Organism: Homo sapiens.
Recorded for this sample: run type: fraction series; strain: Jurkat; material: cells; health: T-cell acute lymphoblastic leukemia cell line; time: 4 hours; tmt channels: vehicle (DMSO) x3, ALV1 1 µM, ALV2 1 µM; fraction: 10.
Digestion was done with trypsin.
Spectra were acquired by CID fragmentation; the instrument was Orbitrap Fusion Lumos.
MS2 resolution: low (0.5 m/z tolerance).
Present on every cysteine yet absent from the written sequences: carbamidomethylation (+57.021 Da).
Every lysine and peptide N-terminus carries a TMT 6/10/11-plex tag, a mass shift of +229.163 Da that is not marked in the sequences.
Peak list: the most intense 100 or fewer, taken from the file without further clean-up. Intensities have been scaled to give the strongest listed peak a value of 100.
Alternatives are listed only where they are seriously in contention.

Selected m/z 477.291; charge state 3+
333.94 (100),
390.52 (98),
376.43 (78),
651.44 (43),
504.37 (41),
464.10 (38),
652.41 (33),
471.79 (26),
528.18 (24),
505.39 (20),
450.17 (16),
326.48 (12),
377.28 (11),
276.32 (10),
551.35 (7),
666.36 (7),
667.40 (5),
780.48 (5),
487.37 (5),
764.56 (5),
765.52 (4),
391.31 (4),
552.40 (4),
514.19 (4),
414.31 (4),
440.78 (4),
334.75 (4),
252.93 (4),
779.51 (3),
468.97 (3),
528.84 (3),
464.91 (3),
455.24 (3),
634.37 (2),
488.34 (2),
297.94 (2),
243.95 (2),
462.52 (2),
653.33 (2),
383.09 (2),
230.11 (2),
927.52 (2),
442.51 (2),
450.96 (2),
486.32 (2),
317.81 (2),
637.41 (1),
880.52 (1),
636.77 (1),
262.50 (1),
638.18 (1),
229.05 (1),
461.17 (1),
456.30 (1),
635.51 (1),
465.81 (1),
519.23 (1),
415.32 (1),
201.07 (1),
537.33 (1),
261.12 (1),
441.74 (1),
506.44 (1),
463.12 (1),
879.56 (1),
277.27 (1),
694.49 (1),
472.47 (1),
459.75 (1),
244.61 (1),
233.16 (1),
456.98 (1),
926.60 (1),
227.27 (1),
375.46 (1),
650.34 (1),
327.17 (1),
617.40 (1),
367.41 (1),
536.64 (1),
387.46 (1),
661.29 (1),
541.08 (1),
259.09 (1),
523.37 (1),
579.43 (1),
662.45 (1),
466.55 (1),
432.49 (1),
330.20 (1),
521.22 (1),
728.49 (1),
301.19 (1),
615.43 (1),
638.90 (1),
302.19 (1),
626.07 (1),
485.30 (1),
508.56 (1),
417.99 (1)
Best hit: AIHDIFQK (99%)
Modified residues: only the fixed ones
Formula: C61[13C]8H110N14[15N]2O16
Calculated monoisotopic mass: 1428.8495 Da
Intensity explained: 70%
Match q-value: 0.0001
Protein match: Centromere-associated protein E (CENPE, Q02224)
Organism: Homo sapiens
Neutral mass: 1428.851 Da
Residues whose order the peaks leave open: A1-I2
Interpreted peaks:
b3 2+ 276.32
y3 2+ 326.48
b4 2+ 333.94
y1 376.43
y1 isotope 377.28
b5 2+ 390.52
b2 414.31
b2 isotope 415.32
b6 2+ 464.10
y2-NH3 487.37
y2 504.37
b7 2+ 528.18
b3 551.35
y3-NH3 634.37
y3-NH3 isotope 635.51
y3 651.44
b4 666.36
y4 764.56
b5 779.51